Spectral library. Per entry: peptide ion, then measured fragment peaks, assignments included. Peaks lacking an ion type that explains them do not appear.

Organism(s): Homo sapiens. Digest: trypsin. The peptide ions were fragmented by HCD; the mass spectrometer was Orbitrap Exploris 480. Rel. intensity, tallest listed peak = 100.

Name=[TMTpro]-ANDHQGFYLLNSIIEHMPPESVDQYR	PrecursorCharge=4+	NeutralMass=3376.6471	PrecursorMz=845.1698
  110.071/100 = immonium H
  120.081/13 = immonium F
  136.076/21 = immonium Y
  175.119/15 = y1
  371.694/9 = b4 2+
  435.724/20 = b5 2+
  464.234/23 = b6 2+
  466.241/22 = y3
  497.236/7 = y8 2+
  537.769/21 = b7 2+
  545.762/16 = y9 2+
  605.326/27 = b3
  619.300/33 = b8 2+
  675.843/33 = b9 2+
  732.385/19 = b10 2+
  742.382/13 = b4
  767.369/11 = y6
  789.405/14 = b11 2+
  823.916/20 = b12-H2O 2+
  832.922/16 = b12 2+
  880.458/7 = b13-H2O 2+
  896.412/6 = y7
  993.465/19 = y8
  1073.497/7 = y9-NH3
  1090.518/78 = y9
  1221.559/13 = y10
  1358.619/6 = y11
$$$$
ID confidence: confident, 99%

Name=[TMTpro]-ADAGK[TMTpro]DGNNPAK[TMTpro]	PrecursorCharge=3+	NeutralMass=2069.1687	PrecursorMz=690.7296
  305.214/48 = intact tag
  348.257/16 = a1
  376.252/22 = b1
  451.320/58 = y1
  491.278/58 = b2
  522.356/14 = y2
  562.315/11 = b3
  583.837/19 = b6 2+
  619.337/10 = b4
  619.409/100 = y3
  669.367/12 = b8 2+
  726.389/26 = b9 2+
  733.457/16 = y4
  904.516/27 = y6
$$$$
ID confidence: confident, 99%

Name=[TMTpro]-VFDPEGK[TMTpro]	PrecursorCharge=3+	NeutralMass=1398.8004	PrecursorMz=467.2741
  120.081/97 = immonium F
  185.092/9 = internal-DP-CO
  199.108/41 = internal-PE-CO
  213.087/10 = internal-DP
  227.103/28 = internal-PE
  263.103/12 = internal-FD
  305.215/57 = intact tag
  376.288/37 = a1
  404.283/100 = b1
  451.320/31 = y1
  508.341/81 = y2
  523.356/6 = a2
  551.351/23 = b2
  619.374/13 = y3-H2O
  637.385/18 = y3
  638.387/27 = a3
  666.379/58 = b3
$$$$
ID confidence: confident, 99%